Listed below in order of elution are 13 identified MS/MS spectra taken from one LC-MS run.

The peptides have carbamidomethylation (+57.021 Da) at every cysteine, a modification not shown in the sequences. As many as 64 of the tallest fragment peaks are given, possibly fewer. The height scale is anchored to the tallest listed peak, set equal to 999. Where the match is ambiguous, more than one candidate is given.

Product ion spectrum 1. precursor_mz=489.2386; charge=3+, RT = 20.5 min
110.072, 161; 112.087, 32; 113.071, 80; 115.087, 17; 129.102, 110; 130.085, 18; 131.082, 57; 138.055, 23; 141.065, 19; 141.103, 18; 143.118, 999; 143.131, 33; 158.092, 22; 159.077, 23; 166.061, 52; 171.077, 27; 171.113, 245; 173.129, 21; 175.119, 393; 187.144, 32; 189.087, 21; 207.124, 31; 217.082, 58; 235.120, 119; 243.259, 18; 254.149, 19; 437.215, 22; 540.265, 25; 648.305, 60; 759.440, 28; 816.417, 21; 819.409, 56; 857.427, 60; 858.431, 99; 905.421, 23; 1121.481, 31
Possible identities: {"AVTDNEGSVRFDR": "high"}
Assigned peaks:
175.119 → y1
437.215 → y3
540.265 → y9^2
648.305 → y11^2
171.113 → b2
158.092 → y1-NH3
819.409 → y7-NH3
254.149 → b3-H2O
143.118 → a2
189.087 → int(TD-CO)
217.082 → int(TD)
112.087 → imm. R-NH3

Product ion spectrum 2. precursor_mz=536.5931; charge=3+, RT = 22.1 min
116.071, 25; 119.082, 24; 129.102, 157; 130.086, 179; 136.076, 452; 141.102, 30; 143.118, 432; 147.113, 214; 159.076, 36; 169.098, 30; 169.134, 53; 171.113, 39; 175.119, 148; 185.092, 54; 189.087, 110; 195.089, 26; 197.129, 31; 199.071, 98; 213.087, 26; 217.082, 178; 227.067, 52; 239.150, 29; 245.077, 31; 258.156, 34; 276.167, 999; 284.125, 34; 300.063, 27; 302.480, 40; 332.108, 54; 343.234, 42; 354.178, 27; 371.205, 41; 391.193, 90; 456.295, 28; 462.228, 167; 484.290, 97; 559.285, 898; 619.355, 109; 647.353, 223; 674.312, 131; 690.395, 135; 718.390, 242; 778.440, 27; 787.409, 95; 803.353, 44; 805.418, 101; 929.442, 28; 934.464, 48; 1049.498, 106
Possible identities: {"VRDLYASEDPADTR": "very high"}
Assigned peaks:
175.119 → y1
276.167 → y2
391.193 → y3
462.228 → y4
559.285 → y5
674.312 → y6
803.353 → y7
371.205 → b3
484.290 → b4
647.353 → b5
718.390 → b6
805.418 → b7
934.464 → b8
1049.498 → b9
258.156 → y2-H2O
239.150 → b2-NH3
354.178 → b3-NH3
787.409 → b7-H2O
456.295 → a4
619.355 → a5
690.395 → a6
141.102 → int(PA-CO)
159.076 → int(AS)
169.098 → int(PA)
185.092 → int(DP-CO)
189.087 → int(SE-CO)
199.071 → int(SE-H2O)
213.087 → int(DP)
217.082 → int(SE)
227.067 → int(ED-H2O)
245.077 → int(ED)
284.125 → int(DPA)
332.108 → int(SED)
136.076 → imm. Y

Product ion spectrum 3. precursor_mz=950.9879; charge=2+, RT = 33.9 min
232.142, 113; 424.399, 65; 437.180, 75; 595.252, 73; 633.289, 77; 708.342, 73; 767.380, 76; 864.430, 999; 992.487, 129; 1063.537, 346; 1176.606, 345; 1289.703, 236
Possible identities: {"GGGPANSAILAQPPHSVDGR": "high"}
Assigned peaks:
232.142 → y2
767.380 → y7
864.430 → y8
992.487 → y9
1063.537 → y10
1176.606 → y11
1289.703 → y12
437.180 → b6-NH3
595.252 → b8-NH3
708.342 → b9-NH3

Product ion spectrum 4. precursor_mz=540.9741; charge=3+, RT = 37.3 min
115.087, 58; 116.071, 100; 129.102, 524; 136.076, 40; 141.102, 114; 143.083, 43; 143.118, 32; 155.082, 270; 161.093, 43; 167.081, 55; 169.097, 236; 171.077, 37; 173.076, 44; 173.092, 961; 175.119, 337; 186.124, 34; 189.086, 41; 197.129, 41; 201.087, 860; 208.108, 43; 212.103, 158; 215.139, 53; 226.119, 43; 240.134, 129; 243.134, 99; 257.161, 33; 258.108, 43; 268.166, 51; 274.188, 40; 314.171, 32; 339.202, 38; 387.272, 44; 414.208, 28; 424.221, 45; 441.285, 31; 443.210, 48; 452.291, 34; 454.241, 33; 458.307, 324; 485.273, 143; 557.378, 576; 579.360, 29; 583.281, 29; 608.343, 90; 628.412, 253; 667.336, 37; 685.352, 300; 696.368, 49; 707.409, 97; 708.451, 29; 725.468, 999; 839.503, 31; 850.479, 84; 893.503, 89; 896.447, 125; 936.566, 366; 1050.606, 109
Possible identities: {"AELEKNPNPAVALVR": "very high"}
Assigned peaks:
175.119 → y1
274.188 → y2
387.272 → y3
458.307 → y4
557.378 → y5
628.412 → y6
725.468 → y7
839.503 → y8
936.566 → y9
1050.606 → y10
201.087 → b2
314.171 → b3
443.210 → b4
685.352 → b6
896.447 → b8
257.161 → y2-NH3
441.285 → y4-NH3
667.336 → b6-H2O
173.092 → a2
141.102 → int(PA-CO)
169.097 → int(PA)
212.103 → int(NP)
215.139 → int(EL-CO)
243.134 → int(EL)
268.166 → int(PAV)
339.202 → int(PAVA)
454.241 → int(KNPN)
485.273 → int(LEKN)

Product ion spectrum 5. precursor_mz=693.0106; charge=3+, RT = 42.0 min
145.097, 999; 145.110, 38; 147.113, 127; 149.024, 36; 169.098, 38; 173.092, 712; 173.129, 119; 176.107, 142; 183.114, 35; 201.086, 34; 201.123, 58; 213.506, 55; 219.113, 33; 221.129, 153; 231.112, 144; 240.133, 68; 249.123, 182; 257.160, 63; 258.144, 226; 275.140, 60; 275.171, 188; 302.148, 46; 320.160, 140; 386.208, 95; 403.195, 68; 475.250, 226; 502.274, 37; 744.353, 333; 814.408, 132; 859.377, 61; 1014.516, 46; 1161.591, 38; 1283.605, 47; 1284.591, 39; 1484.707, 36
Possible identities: {"TAFTVTGDRVAVDGPDAEQK": "high"}
Assigned peaks:
147.113 → y1
275.171 → y2
475.250 → y4
744.353 → y7
859.377 → y8
173.092 → b2
320.160 → b3
257.160 → y2-H2O
258.144 → y2-NH3
386.208 → y3-H2O
302.148 → b3-H2O
403.195 → b4-H2O
145.097 → a2
173.129 → int(TV-CO)
183.114 → int(TV-H2O)
201.086 → int(AE)
201.123 → int(TV)
219.113 → int(AF)
221.129 → int(FT-CO)
231.112 → int(FT-H2O)
249.123 → int(FT)

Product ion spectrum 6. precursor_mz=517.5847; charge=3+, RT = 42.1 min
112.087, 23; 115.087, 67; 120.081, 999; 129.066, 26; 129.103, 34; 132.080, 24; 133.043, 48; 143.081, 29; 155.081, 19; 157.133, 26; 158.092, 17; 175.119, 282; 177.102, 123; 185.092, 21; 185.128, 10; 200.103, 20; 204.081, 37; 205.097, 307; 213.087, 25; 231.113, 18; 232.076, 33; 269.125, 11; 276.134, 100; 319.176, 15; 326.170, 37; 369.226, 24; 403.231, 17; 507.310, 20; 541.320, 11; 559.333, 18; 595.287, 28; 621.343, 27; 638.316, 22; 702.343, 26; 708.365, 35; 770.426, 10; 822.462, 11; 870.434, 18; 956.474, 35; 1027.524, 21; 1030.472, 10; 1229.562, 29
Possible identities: {"FGAACAGELDRLDR": "high"}
Assigned peaks:
175.119 → y1
403.231 → y3
559.333 → y4
638.316 → y11^2
702.343 → y13^2
205.097 → b2
276.134 → b3
158.092 → y1-NH3
541.320 → y4-H2O
956.474 → y8-NH3
1027.524 → y9-NH3
177.102 → a2
115.087 → int(AA-CO)
129.066 → int(GA)
143.081 → int(AA)
200.103 → int(GAA)
204.081 → int(AC-CO)
232.076 → int(AC)
112.087 → imm. R-NH3
120.081 → imm. F
133.043 → imm. C(cam)

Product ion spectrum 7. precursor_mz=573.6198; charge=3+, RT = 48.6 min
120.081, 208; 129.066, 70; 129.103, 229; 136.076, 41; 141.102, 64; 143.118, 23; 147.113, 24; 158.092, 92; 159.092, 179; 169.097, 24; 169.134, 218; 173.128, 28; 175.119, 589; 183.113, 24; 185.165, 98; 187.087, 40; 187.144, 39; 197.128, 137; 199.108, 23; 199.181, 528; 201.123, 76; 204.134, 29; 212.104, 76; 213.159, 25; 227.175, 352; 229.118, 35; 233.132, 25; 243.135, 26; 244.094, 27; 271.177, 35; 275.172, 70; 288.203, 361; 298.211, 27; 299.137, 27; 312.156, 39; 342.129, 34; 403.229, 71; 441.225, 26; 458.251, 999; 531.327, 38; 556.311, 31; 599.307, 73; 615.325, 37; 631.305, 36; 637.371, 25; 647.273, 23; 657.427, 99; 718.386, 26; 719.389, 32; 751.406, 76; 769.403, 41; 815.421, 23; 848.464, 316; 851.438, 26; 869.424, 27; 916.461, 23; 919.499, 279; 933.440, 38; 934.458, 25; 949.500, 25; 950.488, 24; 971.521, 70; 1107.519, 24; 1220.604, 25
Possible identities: {"M[+15.9949]IDRDRFPVDPWR": "high"}
Assigned peaks:
175.119 → y1
458.251 → y3
769.403 → y6
916.461 → y7
647.273 → b5
631.305 → b10^2
158.092 → y1-NH3
441.225 → y3-NH3
197.128 → b2-CH4SO
312.156 → b3-CH4SO
933.440 → b7-NH3
233.132 → a2
120.081 → imm. F
159.092 → imm. W
Likely co-fragmented peptide: IIAPNSYIVR, charge 2, m/z 573.34; its peaks: b2 227.175, b3 298.211, y5 637.371, y6 751.406, y7 848.464, y8 919.499

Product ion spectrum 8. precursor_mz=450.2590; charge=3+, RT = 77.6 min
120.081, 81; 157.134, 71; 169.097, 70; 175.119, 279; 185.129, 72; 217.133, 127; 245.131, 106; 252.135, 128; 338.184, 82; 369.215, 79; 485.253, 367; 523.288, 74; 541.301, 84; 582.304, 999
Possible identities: {"IPATVTALPFYR": "high"}
Assigned peaks:
175.119 → y1
338.184 → y2
485.253 → y3
582.304 → y4
157.134 → int(AL-CO)
169.097 → int(PA)
185.129 → int(AL)
217.133 → int(PF-CO)
245.131 → int(PF)
369.215 → int(PATV)
541.301 → int(PATVTA)
120.081 → imm. F

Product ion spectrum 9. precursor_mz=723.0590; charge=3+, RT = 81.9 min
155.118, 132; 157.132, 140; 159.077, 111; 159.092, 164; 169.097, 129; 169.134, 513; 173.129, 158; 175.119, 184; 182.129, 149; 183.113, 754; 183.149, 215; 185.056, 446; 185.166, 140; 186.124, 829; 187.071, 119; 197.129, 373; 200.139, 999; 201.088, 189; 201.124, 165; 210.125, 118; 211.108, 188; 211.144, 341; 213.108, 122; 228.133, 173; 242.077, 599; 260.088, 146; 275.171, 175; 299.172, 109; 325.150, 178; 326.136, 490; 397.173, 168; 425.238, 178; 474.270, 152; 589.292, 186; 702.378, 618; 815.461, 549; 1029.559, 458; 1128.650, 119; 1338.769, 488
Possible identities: {"QVDAETGKPLVDVILDQAGAK": "high"}
Assigned peaks:
275.171 → y3
474.270 → y5
589.292 → y6
702.378 → y7
815.461 → y8
1029.559 → y10
1338.769 → y13
228.133 → b2
201.124 → y2-NH3
210.125 → b2-H2O
211.108 → b2-NH3
325.150 → b3-H2O
326.136 → b3-NH3
397.173 → b4-NH3
200.139 → a2
159.077 → int(TG)
183.149 → int(PL-CO)
186.124 → int(GK)
187.071 → int(DA)
201.088 → int(AE)
211.144 → int(PL)
425.238 → int(PLVD)

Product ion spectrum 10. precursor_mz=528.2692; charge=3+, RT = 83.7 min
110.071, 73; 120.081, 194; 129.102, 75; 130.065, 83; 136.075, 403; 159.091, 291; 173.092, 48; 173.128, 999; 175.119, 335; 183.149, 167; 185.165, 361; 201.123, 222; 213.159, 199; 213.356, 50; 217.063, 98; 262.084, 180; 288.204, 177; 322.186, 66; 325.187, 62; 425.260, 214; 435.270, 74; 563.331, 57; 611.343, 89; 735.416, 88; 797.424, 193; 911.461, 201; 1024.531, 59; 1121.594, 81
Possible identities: {"SLM[+15.9949]NPLNWWHLR": "very high"}
Assigned peaks:
175.119 → y1
288.204 → y2
425.260 → y3
611.343 → y4
797.424 → y5
911.461 → y6
1024.531 → y7
1121.594 → y8
201.123 → b2
173.128 → a2
262.084 → int(M[+15.9949]N)
325.187 → int(NPL)
110.071 → imm. H
159.091 → imm. W

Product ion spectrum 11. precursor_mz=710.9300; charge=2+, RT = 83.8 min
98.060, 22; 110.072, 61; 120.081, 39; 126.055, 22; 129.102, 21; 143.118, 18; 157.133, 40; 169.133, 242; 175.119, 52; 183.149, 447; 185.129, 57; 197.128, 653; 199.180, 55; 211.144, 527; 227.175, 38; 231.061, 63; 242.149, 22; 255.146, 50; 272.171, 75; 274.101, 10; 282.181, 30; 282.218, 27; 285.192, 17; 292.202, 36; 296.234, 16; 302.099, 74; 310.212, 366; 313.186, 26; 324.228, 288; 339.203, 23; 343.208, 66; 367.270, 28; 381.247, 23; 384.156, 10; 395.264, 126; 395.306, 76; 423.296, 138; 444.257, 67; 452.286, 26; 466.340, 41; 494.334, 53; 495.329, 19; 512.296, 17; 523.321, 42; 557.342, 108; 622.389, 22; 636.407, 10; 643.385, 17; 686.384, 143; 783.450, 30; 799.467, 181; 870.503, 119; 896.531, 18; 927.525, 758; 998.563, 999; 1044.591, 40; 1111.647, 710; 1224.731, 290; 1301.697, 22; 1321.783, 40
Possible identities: {"VPIIAGAIELTAPR": "very high"}
Assigned peaks:
175.119 → y1
272.171 → y2
343.208 → y3
444.257 → y4
557.342 → y5
686.384 → y6
799.467 → y7
870.503 → y8
927.525 → y9
998.563 → y10
1111.647 → y11
1224.731 → y12
1321.783 → y13
197.128 → b2
310.212 → b3
423.296 → b4
494.334 → b5
622.389 → b7
255.146 → y2-NH3
292.202 → b3-H2O
169.133 → a2
282.218 → a3
466.340 → a5
157.133 → int(IA-CO)
183.149 → int(PI-CO)
185.129 → int(IA)
199.180 → int(II-CO)
211.144 → int(PI)
227.175 → int(II)
242.149 → int(IAG)
313.186 → int(IAGA)
324.228 → int(PII)
395.264 → int(PIIA)
452.286 → int(PIIAG)
523.321 → int(PIIAGA)

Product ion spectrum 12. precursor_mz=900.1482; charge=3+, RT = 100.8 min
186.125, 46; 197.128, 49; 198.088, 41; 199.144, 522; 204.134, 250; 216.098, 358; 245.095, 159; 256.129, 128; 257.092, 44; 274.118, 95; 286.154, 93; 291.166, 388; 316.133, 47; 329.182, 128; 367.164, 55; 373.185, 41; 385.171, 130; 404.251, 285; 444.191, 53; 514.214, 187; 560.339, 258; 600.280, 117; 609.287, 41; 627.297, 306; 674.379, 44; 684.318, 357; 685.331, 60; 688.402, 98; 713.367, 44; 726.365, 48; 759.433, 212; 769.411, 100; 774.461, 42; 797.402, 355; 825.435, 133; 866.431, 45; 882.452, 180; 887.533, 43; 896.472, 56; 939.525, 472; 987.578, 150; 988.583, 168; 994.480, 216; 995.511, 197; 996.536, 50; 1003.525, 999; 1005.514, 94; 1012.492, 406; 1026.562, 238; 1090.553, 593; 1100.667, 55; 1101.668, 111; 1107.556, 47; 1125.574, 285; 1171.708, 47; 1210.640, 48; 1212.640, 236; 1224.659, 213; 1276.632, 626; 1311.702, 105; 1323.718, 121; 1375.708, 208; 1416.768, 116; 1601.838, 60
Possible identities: {"VVPASEELGISQIVWSPM[+15.9949]AQGVLSGK": "high"}
Assigned peaks:
204.134 → y2
291.166 → y3
404.251 → y4
560.339 → y6
688.402 → y7
759.433 → y8
1003.525 → y10
1090.553 → y11
1276.632 → y12
1375.708 → y13
199.144 → b2
825.435 → b8
882.452 → b9
1210.640 → b12
1323.718 → b13
186.125 → y2-H2O
939.525 → y10-CH4SO
1026.562 → y11-CH4SO
1311.702 → y13-CH4SO
197.128 → int(VP)
198.088 → int(SQ-H2O)
216.098 → int(SQ)
245.095 → int(PM[+15.9949])
256.129 → int(PAS)
274.118 → int(WS)
286.154 → int(VW)
316.133 → int(PM[+15.9949]A)
329.182 → int(ISQ)
373.185 → int(VWS)
385.171 → int(PASE)
444.191 → int(PM[+15.9949]AQ)
514.214 → int(PASEE)
600.280 → int(PM[+15.9949]AQGV)
627.297 → int(PASEEL)
Likely co-fragmented peptide: VVGQDEAITLVSDAIIR, charge 2, m/z 900.00; its peaks: y6 674.379, y9 987.578, y10 1100.667, y11 1171.708, b12 1212.640

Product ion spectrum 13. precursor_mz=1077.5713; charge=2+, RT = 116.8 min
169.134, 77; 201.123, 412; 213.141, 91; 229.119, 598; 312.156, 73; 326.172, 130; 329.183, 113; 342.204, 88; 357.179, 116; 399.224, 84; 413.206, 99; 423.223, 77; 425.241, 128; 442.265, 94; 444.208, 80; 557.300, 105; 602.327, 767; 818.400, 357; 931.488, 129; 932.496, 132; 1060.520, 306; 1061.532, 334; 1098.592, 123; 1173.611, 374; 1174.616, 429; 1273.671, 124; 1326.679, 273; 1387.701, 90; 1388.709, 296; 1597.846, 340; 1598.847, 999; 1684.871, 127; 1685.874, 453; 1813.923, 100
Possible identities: {"DLLGASPLDVIELSEPATGTR": "very high"}
Assigned peaks:
602.327 → y6
818.400 → y8
931.488 → y9
1060.520 → y10
1173.611 → y11
1387.701 → y13
1597.846 → y15
1684.871 → y16
229.119 → b2
342.204 → b3
399.224 → b4
557.300 → b6
201.123 → a2
326.172 → int(PLD)
329.183 → int(LGAS)
413.206 → int(SPLD)
425.241 → int(PLDV)
932.496 → y9 iso1
1061.532 → y10 iso1
1174.616 → y11 iso1

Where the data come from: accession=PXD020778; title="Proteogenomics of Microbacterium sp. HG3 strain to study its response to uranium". The sample was obtained from Microbacterium sp. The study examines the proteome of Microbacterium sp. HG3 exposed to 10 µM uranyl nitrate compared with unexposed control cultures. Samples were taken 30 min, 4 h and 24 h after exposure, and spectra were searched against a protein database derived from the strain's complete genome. Proteins were separated by SDS-PAGE, gel bands were excised and digested with trypsin, and peptides were analysed by nanoLC-MS/MS with a 180-min gradient on a Q Exactive HF. The digest was prepared with trypsin. Acquisition was done on Q Exactive HF.